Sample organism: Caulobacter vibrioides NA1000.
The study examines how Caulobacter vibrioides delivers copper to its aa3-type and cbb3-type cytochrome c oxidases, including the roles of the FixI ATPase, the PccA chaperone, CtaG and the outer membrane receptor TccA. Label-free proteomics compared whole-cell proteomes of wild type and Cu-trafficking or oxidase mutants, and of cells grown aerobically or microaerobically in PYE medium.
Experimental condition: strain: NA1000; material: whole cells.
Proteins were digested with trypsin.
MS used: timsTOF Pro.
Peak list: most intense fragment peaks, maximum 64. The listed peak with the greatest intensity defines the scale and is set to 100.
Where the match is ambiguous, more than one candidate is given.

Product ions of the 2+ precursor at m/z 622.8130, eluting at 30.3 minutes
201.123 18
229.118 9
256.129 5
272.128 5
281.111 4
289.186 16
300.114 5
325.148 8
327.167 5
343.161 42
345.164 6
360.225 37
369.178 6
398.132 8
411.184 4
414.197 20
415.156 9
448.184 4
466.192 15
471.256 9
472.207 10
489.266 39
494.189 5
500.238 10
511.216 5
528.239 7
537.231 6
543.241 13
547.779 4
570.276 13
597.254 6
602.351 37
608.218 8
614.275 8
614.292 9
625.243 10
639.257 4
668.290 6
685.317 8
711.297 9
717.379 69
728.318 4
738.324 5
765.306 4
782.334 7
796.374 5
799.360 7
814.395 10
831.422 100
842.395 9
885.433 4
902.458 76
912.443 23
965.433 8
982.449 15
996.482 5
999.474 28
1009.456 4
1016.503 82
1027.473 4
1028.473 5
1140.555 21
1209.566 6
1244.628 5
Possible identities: {"DLNANDLEAAAK": "50%", "DLNANDIEAAAK": "50%"}
Annotation (top candidate): [(201.123, "a_2"), (229.118, "b_2"), (289.186, "y_3"), (325.148, "b_3-H2O"), (343.161, "b_3"), (360.225, "y_4"), (414.197, "b_4"), (415.156, "NAND internal"), (471.256, "y_5-H2O"), (472.207, "NDLE internal"), (489.266, "y_5"), (500.238, "y_10-NH3^2+"), (511.216, "b_5-NH3"), (528.239, "b_5"), (602.351, "y_6"), (614.292, "parent-NH3^2+"), (717.379, "y_7"), (814.395, "y_8-NH3"), (831.422, "y_8"), (885.433, "y_9-NH3"), (902.458, "y_9"), (999.474, "y_10-NH3"), (1009.456, "b_10-H2O"), (1016.503, "y_10"), (1027.473, "b_10"), (1028.473, "b_10 isotope")]